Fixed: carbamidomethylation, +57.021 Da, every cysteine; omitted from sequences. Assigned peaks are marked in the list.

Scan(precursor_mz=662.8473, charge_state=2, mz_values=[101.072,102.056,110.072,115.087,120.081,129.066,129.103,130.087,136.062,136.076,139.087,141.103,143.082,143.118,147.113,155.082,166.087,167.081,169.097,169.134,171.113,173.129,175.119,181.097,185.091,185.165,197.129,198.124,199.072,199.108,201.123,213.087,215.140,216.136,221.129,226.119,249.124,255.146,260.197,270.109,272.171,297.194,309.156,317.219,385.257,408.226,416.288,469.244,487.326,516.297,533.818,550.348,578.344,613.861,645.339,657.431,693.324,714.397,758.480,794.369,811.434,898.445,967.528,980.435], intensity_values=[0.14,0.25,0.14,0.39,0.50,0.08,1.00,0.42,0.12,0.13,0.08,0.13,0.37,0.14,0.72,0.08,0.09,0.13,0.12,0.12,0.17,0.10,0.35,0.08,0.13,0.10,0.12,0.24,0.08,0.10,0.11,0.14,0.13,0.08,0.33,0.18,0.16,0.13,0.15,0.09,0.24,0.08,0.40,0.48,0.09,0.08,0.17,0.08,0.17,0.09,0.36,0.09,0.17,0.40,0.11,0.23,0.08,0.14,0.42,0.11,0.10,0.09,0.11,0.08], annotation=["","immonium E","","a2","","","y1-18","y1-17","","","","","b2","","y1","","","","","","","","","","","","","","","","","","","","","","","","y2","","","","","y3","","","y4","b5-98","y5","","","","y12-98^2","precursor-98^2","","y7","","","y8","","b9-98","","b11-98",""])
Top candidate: AAES(+79.97)KTGLAVGLK
Confidence: 99%
Also possible: none
PTMs: phosphorylation on S4
Calculated mass: 1323.6799 Da
Precursor error: +0.1 ppm
Matched intensity: 45%
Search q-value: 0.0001
Protein: 60S ribosomal protein L36 (NCU03302, Q7SEP1)
Position in protein: 2-14
Organism: Neurospora crassa
Observed mass: 1323.680 Da
Residues whose order the peaks leave open: E3-K5, G7-L8

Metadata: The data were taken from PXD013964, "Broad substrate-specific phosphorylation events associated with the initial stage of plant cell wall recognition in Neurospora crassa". organism=Neurospora crassa. Proteolysis: trypsin. Instrument: Q Exactive.